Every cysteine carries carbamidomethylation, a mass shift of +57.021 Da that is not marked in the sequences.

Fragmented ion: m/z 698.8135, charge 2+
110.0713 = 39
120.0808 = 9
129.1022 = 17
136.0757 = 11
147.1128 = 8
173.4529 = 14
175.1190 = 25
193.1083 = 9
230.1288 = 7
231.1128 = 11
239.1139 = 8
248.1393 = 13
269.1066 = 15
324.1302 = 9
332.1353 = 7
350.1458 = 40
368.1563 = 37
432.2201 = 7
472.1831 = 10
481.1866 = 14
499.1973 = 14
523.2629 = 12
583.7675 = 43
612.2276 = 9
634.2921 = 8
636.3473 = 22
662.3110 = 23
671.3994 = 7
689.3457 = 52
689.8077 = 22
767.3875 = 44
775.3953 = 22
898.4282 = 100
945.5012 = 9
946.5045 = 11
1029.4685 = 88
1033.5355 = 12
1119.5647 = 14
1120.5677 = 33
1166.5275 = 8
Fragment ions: 175.1190 y1 +R | 523.2629 y4 +NAY | 636.3473 y5 +L | 767.3875 y6 +M | 898.4282 y7 +M | 1029.4685 y8 +M | 1166.5275 y9 +H | 583.7675 y9 2+ | 634.2921 y10 2+ +T | 368.1563 b3 +ETH | 499.1973 b4 +M | 350.1458 b3-H2O | 481.1866 b4-H2O | 612.2276 b5-H2O | 689.8077 precursor-H2O 2+ | 239.1139 int. TH | 269.1066 int. HM | 110.0713 immonium H | 136.0757 immonium Y
Best hit: ETHMMMLNAYR
Reliability: high, 99%
Mods: none | Molecular formula: C58H93N17O17S3 | Theoretical neutral mass: 1395.6097 Da | Matched intensity: 65% | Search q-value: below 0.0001
Apparently also in the isolation window: QFSSGLLTEQER (2+), giving 432.2201 y3 | 662.3110 y5 | 775.3953 y6 | 945.5012 y8 | 1119.5647 y10

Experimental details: Species listed for the study: Sulfurospirillum multivorans and Sulfurospirillum cavolei NBRC 109482. Conditions of this sample: material: cells; extract: crude extract, short SDS gel cleanup. The protease used was trypsin. Run on Orbitrap Fusion, fragmented with HCD.